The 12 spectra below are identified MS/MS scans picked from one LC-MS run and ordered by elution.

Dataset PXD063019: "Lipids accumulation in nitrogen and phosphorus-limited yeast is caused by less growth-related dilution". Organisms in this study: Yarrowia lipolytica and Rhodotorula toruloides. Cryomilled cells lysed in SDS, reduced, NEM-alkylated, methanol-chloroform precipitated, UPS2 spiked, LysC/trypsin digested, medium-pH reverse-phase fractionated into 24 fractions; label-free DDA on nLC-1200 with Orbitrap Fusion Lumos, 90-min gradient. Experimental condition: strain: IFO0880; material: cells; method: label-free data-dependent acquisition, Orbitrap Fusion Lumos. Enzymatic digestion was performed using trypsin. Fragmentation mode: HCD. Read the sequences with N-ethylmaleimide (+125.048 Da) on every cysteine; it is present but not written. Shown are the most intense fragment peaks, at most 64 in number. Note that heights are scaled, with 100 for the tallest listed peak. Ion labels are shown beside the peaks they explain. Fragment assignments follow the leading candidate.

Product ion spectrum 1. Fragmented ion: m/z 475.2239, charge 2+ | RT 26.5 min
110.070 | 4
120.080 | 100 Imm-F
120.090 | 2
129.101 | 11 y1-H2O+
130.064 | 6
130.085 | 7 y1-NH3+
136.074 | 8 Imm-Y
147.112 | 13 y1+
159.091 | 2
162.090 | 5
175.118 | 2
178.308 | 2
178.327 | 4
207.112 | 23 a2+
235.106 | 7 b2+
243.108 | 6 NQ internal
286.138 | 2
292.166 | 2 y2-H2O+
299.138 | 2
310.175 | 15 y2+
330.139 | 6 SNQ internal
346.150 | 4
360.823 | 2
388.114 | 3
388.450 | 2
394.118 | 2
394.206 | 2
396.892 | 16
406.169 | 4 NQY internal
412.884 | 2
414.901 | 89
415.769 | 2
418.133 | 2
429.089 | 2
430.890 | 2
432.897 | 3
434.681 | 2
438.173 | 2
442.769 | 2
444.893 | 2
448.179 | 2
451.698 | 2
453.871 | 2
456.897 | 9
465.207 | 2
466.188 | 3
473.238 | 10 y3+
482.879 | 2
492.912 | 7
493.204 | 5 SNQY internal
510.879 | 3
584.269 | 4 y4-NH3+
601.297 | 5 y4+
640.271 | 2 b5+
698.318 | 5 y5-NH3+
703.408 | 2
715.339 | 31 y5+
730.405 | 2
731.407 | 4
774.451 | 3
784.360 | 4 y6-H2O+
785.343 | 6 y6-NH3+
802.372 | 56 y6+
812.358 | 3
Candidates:
1. FSNQYYK 0.99
Chemical formula: C45H60N10O13 | Bonds covered: 6 of 6

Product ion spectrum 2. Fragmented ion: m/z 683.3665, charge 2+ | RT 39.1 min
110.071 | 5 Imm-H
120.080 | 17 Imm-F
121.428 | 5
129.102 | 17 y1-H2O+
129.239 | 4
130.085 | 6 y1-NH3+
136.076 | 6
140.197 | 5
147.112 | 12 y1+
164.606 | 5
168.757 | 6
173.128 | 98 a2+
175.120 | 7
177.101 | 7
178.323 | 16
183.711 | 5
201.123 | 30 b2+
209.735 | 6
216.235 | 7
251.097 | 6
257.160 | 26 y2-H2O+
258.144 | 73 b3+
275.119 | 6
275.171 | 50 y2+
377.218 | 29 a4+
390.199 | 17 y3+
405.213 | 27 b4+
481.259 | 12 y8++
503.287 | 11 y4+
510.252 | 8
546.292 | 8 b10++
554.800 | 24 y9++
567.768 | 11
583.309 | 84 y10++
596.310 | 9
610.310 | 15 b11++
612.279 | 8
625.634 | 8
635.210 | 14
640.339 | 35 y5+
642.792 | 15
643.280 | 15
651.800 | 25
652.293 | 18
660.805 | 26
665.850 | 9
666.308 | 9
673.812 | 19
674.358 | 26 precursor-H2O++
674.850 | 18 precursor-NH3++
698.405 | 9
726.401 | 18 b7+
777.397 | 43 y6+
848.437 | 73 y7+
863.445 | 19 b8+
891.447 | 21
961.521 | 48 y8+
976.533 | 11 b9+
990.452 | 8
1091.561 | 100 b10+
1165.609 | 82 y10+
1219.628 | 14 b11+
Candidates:
1. SIGFIAHHLDQK 0.99
Chemical formula: C62H96N18O17 | Bonds covered: 10 of 11

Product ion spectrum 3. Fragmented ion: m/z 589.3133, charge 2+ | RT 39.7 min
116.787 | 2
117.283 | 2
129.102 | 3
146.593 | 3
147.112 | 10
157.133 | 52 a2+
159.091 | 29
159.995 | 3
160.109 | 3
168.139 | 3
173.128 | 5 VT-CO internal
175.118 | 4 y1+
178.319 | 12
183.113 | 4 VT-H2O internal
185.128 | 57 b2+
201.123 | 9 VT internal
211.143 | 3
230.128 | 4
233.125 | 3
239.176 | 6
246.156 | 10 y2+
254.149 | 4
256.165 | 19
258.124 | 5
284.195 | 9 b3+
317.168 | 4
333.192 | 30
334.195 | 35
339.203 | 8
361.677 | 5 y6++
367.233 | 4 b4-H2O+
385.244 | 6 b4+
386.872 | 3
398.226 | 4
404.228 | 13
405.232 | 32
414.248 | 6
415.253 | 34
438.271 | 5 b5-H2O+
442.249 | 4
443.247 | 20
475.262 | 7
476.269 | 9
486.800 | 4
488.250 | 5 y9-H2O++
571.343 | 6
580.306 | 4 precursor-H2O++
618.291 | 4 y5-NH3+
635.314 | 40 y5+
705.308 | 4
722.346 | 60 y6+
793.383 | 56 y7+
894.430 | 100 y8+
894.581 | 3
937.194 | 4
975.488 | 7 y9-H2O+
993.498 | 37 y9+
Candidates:
1. ALVTASPYEAR 0.99
Chemical formula: C52H84N14O17 | Bonds covered: 7 of 10

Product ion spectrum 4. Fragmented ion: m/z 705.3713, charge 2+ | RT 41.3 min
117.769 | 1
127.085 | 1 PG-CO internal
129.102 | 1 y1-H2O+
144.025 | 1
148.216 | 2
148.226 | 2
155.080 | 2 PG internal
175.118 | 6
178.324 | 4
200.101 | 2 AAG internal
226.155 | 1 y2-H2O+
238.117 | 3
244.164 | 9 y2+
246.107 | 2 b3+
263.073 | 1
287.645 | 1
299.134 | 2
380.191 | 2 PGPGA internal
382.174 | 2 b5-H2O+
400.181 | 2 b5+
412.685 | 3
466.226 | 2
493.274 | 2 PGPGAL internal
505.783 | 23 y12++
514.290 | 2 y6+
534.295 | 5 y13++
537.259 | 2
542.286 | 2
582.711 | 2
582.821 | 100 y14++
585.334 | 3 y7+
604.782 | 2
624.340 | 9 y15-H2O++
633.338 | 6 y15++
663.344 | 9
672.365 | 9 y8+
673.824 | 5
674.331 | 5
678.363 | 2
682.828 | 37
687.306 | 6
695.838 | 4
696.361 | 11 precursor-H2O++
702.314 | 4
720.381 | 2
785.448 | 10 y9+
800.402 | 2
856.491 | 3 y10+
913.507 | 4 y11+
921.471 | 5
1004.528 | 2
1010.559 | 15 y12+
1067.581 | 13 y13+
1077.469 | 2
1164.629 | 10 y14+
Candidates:
1. SGTPGPGALSAAAGAPK 0.99
Chemical formula: C60H100N18O21 | Bonds covered: 11 of 16

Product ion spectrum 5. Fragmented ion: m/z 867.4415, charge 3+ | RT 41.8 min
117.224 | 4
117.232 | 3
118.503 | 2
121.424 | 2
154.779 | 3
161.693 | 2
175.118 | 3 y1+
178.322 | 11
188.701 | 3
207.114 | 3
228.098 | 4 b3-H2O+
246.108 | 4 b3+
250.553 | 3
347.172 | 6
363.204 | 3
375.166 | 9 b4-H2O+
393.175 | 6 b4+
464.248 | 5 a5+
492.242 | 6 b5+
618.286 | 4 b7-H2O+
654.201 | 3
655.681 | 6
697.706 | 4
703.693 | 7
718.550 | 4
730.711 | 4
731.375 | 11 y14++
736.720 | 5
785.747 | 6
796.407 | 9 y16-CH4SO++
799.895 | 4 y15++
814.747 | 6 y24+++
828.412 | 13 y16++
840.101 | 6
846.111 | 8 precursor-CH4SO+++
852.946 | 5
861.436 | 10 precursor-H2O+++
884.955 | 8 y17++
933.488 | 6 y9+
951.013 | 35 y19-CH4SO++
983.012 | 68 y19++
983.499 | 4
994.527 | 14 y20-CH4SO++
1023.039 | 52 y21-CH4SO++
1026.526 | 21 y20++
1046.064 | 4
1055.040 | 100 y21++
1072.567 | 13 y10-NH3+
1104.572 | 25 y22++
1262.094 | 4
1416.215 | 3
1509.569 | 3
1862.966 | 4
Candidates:
1. TGSFVGSPVLGHGM[Oxidation]PARPPPQQGGPR 0.90
Chemical formula: C113H178N36O33S | Bonds covered: 12 of 25

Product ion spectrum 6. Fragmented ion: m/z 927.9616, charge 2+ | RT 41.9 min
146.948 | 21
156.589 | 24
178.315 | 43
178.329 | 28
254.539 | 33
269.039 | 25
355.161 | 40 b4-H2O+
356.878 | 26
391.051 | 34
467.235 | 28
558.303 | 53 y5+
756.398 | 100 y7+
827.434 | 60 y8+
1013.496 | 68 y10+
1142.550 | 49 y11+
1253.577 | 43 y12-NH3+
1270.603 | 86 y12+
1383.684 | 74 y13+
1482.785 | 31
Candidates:
1. EGSVVIQEDAAPTPAQSR 0.90
Chemical formula: C77H127N23O30 | Bonds covered: 7 of 17

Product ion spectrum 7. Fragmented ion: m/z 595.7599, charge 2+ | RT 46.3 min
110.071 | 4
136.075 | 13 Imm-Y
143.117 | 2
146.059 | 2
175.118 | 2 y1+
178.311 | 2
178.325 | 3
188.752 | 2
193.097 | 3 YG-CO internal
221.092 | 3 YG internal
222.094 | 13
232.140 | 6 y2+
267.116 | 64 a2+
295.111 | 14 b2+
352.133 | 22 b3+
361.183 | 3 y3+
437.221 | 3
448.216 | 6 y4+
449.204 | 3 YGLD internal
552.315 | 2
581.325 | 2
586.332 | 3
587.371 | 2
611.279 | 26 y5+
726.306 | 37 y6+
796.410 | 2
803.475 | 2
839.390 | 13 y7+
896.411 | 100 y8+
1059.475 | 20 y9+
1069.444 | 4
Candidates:
1. MYGLDYSEGR 0.99
Chemical formula: C51H75N13O18S | Bonds covered: 9 of 9

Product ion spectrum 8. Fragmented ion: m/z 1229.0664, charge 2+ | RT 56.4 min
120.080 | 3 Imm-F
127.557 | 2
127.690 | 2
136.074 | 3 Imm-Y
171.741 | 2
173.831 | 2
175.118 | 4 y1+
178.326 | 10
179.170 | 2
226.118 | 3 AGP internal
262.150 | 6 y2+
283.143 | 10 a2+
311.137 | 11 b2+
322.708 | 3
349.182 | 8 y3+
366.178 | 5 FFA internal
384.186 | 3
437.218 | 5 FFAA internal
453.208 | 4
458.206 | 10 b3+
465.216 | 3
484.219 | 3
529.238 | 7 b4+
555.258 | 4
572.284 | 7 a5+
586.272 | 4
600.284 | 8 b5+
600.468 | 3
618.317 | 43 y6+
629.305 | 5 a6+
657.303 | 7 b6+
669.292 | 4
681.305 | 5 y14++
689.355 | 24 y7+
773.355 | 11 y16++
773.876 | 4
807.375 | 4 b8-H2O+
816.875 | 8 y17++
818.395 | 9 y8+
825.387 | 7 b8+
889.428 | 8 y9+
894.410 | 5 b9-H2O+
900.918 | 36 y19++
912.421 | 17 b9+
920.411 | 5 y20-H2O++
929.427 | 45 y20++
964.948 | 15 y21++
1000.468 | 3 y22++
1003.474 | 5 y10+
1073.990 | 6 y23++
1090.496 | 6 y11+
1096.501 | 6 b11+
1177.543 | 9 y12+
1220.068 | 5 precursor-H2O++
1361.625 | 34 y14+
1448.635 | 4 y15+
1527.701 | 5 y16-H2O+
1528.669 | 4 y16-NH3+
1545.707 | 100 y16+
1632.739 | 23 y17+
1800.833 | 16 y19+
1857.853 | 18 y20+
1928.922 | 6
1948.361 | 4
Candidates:
1. YFFAAGPASPSPSSSNAEAPTASSR 0.99
Chemical formula: C107H157N29O38 | Bonds covered: 19 of 24

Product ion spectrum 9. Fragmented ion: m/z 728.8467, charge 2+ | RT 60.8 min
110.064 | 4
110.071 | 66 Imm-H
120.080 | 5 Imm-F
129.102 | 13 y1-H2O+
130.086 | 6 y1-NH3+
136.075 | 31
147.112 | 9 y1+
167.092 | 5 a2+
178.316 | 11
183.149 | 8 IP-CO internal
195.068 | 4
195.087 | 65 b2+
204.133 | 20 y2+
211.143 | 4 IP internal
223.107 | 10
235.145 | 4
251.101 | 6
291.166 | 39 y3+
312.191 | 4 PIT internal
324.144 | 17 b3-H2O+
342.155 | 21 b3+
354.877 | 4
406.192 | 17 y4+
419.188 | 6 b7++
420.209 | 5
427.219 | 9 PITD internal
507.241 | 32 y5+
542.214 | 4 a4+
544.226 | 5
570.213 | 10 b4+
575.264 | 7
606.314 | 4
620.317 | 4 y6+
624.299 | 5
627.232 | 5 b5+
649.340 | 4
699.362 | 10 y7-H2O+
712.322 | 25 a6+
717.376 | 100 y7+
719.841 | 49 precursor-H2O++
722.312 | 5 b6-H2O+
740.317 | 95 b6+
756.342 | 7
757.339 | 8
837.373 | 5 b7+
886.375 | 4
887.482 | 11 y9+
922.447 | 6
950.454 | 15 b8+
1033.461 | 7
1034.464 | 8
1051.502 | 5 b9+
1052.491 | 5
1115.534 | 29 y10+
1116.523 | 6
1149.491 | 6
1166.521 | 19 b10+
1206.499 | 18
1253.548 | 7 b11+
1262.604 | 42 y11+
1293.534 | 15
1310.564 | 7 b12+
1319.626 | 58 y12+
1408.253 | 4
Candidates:
1. HGFCGIPITDSGK 0.99
Chemical formula: C64H97N17O20S | Bonds covered: 12 of 12

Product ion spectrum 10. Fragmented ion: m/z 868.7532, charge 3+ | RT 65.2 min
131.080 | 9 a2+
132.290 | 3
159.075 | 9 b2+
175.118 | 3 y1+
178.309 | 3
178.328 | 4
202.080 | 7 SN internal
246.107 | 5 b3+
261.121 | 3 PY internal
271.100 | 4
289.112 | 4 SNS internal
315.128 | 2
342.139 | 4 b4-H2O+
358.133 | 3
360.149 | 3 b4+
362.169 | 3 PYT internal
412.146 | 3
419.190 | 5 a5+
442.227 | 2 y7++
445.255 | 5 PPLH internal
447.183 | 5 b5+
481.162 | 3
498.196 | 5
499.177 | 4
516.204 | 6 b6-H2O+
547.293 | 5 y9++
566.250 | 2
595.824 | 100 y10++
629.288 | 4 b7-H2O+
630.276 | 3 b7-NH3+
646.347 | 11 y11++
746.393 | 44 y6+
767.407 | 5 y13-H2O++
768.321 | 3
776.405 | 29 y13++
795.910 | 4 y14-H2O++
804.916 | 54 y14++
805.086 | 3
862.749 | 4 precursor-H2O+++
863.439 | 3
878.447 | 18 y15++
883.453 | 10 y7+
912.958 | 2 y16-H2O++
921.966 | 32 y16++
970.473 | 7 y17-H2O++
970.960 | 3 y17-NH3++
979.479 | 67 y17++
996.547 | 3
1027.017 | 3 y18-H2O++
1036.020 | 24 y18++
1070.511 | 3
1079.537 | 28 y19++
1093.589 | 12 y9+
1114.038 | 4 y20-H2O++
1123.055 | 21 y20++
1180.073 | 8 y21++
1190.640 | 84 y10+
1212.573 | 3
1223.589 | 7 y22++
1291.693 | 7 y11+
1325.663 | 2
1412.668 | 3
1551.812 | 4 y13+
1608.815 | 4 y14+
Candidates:
1. SASNSSIDSFGPYTPPLHPAQQFR 0.99
Chemical formula: C116H170N32O37 | Bonds covered: 16 of 23

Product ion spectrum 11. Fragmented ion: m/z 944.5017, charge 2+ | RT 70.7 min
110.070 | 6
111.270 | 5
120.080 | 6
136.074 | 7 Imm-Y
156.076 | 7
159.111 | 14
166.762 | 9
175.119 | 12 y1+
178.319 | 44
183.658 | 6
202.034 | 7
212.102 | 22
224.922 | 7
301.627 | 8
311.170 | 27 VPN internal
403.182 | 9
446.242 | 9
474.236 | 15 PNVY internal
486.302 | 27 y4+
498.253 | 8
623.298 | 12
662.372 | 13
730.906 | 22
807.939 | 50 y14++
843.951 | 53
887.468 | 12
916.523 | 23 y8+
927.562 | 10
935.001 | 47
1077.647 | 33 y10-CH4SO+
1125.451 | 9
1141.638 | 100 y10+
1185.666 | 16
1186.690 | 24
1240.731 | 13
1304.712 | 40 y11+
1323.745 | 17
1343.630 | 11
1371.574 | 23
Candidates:
1. SSVPNVYPQVM[Oxidation]ALPITR 0.90
Chemical formula: C84H138N22O25S | Bonds covered: 6 of 16

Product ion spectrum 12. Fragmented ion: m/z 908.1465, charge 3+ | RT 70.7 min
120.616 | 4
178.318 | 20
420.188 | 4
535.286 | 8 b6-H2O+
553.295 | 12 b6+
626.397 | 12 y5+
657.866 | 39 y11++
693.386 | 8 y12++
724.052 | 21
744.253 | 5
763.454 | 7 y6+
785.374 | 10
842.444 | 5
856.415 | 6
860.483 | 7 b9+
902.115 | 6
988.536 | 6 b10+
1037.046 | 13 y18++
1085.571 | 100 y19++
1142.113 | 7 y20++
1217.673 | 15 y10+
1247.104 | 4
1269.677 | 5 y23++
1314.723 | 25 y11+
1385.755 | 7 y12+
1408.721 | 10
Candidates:
1. SPGPTLPPIQSFDAPPQTQHPILQR 0.90
Chemical formula: C123H192N34O36 | Bonds covered: 11 of 24